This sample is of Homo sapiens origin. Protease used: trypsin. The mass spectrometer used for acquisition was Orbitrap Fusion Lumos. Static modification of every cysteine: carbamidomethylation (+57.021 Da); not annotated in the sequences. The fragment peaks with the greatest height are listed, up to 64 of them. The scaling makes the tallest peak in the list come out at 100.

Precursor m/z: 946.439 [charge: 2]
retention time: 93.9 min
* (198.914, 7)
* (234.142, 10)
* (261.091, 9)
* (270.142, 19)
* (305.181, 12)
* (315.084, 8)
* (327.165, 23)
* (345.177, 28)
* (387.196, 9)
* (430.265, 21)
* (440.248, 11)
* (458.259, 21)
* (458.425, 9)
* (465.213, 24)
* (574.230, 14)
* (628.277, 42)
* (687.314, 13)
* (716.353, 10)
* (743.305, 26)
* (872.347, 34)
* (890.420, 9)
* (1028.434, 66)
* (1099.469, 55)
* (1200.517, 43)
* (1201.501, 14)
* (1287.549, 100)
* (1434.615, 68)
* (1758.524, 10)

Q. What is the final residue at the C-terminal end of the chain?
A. Residue: lysine (K).

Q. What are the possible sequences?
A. SSLGLFSTAGVEDYCASK
Confidence in the match: very high

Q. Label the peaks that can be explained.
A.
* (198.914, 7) unknown
* (234.142, 10) y_2
* (261.091, 9) unknown
* (270.142, 19) b_3-H2O
* (305.181, 12) y_3
* (315.084, 8) unknown
* (327.165, 23) b_4-H2O
* (345.177, 28) b_4
* (387.196, 9) unknown
* (430.265, 21) a_5
* (440.248, 11) b_5-H2O
* (458.259, 21) b_5
* (458.425, 9) unknown
* (465.213, 24) y_4
* (574.230, 14) unknown
* (628.277, 42) y_5
* (687.314, 13) unknown
* (716.353, 10) unknown
* (743.305, 26) y_6
* (872.347, 34) y_7
* (890.420, 9) unknown
* (1028.434, 66) y_9
* (1099.469, 55) y_10
* (1200.517, 43) y_11
* (1201.501, 14) unknown
* (1287.549, 100) y_12
* (1434.615, 68) y_13
* (1758.524, 10) unknown

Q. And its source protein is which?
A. Retinol dehydrogenase 10 (RDH10, Q8IZV5), residues 197 to 214.